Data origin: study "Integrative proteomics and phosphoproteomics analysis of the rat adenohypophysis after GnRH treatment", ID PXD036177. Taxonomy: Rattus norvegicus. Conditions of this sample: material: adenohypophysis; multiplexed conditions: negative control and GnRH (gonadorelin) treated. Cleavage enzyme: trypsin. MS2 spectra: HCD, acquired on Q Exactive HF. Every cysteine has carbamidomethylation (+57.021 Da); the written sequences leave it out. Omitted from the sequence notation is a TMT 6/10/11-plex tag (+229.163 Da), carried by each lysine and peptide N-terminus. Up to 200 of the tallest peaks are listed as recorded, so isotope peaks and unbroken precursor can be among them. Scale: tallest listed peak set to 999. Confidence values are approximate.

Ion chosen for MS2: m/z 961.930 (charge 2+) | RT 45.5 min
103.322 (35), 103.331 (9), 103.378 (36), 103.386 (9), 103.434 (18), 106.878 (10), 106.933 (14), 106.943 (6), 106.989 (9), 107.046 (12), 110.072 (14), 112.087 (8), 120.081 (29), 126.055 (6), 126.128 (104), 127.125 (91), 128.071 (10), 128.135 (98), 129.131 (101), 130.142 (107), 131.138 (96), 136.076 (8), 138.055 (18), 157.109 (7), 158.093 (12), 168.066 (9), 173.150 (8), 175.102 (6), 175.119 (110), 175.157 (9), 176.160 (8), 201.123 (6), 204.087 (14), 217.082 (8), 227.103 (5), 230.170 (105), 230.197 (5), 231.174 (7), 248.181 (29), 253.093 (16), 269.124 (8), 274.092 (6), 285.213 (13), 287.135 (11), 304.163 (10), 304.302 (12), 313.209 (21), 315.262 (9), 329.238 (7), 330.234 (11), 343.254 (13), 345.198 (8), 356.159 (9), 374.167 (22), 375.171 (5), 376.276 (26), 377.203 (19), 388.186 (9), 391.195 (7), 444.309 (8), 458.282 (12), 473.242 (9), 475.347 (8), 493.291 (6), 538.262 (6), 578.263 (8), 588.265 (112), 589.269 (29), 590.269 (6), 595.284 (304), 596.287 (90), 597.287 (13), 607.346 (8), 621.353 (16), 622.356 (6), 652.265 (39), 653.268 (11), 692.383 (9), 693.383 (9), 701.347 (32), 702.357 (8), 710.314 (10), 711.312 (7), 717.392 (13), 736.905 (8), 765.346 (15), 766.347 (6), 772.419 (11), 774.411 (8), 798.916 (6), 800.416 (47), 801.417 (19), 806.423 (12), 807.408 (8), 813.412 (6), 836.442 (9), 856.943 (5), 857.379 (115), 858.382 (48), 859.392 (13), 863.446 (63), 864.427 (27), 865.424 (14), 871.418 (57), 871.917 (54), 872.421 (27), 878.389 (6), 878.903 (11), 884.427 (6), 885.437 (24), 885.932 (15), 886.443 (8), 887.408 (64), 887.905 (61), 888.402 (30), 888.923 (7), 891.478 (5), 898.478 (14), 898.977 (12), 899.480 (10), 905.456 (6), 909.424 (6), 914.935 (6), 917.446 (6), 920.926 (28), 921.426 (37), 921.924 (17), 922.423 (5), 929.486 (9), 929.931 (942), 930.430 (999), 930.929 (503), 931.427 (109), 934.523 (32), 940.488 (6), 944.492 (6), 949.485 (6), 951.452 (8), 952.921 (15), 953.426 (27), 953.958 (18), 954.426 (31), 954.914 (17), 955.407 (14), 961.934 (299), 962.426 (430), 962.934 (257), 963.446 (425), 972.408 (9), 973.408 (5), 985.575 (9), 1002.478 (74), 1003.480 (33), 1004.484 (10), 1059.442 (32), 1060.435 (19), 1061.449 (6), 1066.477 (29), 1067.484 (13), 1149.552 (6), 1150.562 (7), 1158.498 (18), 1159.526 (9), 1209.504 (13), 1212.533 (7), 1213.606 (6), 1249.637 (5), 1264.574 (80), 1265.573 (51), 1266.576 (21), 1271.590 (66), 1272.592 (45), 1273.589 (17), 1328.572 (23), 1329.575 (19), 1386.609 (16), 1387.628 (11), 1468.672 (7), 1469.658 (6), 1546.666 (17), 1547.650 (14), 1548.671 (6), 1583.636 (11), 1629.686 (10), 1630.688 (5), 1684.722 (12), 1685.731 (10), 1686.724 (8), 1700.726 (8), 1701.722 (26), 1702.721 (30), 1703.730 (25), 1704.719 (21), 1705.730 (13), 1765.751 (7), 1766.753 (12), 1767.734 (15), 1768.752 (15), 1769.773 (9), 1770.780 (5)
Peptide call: M(ox)CDLVSDFDGFSER
Certainty: very high, 99%
Modified residues: oxidation on M1 | Formula: C78[13C]4H124N19[15N]O29S2 | Bond coverage: 13 of 13 | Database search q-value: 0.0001 | Source protein: Adenylosuccinate synthetase isozyme 2 (Adss2, A6JGD7) | Protein positions: 181-194 | Organism: Rattus norvegicus | Measured neutral mass: 1921.845 Da
Assigned peaks:
112.087 Imm-R-NH3
120.081 Imm-F
126.128 reporter ion
127.125 reporter ion
128.135 reporter ion
129.131 reporter ion
130.142 reporter ion
131.138 reporter ion
157.109 y1-H2O
158.093 y1-NH3
175.119 y1
230.170 tag ion
231.174 tag ion 13C
287.135 y2-NH3
304.163 y2
374.167 y3-NH3
375.171 y3-NH3 13C
377.203 b1
391.195 y3
473.242 b2-CH4SO
538.262 y4
578.263 y5-NH3
588.265 b3-CH4SO
589.269 b3-CH4SO 13C
590.269 b3-CH4SO 13C2
595.284 y5
596.287 y5 13C
597.287 y5 13C2
652.265 b3
653.268 b3 13C
701.347 b4-CH4SO
710.314 y6
711.312 y6 13C
765.346 b4
766.347 b4 13C
800.416 b5-CH4SO
801.417 b5-CH4SO 13C
857.379 y7
858.382 y7 13C
859.392 y7 13C2
864.427 b5
865.424 b5 13C
929.931 p-CH4SO(2+)
930.430 p-CH4SO(2+) 13C
930.929 p-CH4SO(2+) 13C2
931.427 p-CH4SO(2+) 13C3
951.452 b6
952.921 p-H2O(2+)
953.426 p-NH3(2+)
961.934 p(2+)
972.408 y8
973.408 y8 13C
1002.478 b7-CH4SO
1003.480 b7-CH4SO 13C
1004.484 b7-CH4SO 13C2
1059.442 y9
1066.477 b7
1067.484 b7 13C
1149.552 b8-CH4SO
1150.562 b8-CH4SO 13C
1158.498 y10
1264.574 b9-CH4SO
1265.573 b9-CH4SO 13C
1266.576 b9-CH4SO 13C2
1271.590 y11
1272.592 y11 13C
1273.589 y11 13C2
1328.572 b9
1329.575 b9 13C
1386.609 y12
1468.672 b11-CH4SO
1546.666 y13